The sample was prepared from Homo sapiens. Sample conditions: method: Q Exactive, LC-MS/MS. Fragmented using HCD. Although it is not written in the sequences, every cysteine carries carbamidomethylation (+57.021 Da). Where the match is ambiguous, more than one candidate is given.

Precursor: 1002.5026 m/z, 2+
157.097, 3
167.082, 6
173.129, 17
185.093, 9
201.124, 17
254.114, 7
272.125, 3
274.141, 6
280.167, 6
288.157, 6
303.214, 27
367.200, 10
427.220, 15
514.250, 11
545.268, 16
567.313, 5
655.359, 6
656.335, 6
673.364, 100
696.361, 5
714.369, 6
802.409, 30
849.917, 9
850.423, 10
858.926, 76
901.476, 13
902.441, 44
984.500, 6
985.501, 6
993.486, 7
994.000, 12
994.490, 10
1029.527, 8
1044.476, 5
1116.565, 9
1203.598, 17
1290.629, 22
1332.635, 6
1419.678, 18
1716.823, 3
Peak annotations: {"y2": 303.21, "y6": 673.36, "y7": 802.41, "y8": 901.48, "y9": 1029.53, "y10": 1116.57, "y11": 1203.60, "y12": 1290.63, "y13": 1419.68, "y16^2": 858.93, "y17^2": 902.44, "b2": 201.12, "b3": 288.16, "b7": 714.37, "y6-H2O": 655.36, "y6-NH3": 656.34, "y16-H2O^2": 849.92, "b4-H2O": 367.20, "b6-H2O": 567.31, "b7-H2O": 696.36, "a2": 173.13, "precursor-H2O^2": 993.49, "internal-SP-CO": 157.10, "internal-SP-H2O": 167.08, "internal-SP": 185.09, "internal-SPS-H2O": 254.11, "internal-SPS": 272.13, "internal-PSLE": 427.22, "internal-PSLES": 514.25, "y16-H2O^2+i": 850.42}
First choice: SLSPSLESSSQVEPGTDRK
Posterior probability: 0.99
Also possible: nothing close
Elemental formula: C82H138N24O34; Error: +4.9 ppm; Intensity explained: 87%; Protein: Enoyl-CoA delta isomerase 2 (ECI2, O75521); Location: 117-135; Observed mass: 2002.991 Da; Order not shown by the fragments: S1-L2, P4-L6, P14-D17, R18-K19